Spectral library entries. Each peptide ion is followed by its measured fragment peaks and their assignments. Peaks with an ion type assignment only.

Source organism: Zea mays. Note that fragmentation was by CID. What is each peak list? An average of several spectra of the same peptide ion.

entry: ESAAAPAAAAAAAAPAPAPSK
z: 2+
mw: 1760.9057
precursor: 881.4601
peak_mz: [288.1130, 331.1911, 341.1383, 359.1494, 402.1913, 412.1752, 430.1857, 499.2792, 527.2373, 598.2744, 651.2985, 666.8568, 667.3618, 669.3106, 702.3742, 722.3369, 738.4027, 740.3461, 793.3716, 809.4395, 811.3839, 951.5113, 953.4562, 1022.5482, 1024.4927, 1093.5848, 1095.5284, 1164.6222, 1332.7109]
intensity: [103, 123, 167, 205, 170, 224, 511, 186, 89, 166, 88, 645, 999, 240, 195, 80, 355, 239, 64, 307, 185, 322, 117, 296, 116, 223, 105, 119, 420]
annotation: ["b3", "y3", "b4-H2O", "b4", "a5", "b5-H2O", "b5", "y5", "b6", "b7", "b8-H2O", "y16++", "y7", "b8", "y17++", "b9-H2O", "y8", "b9", "b10-H2O", "y9", "b10", "y11", "b12", "y12", "b13", "y13", "b14", "y14", "y16"]
Conf.: 0.99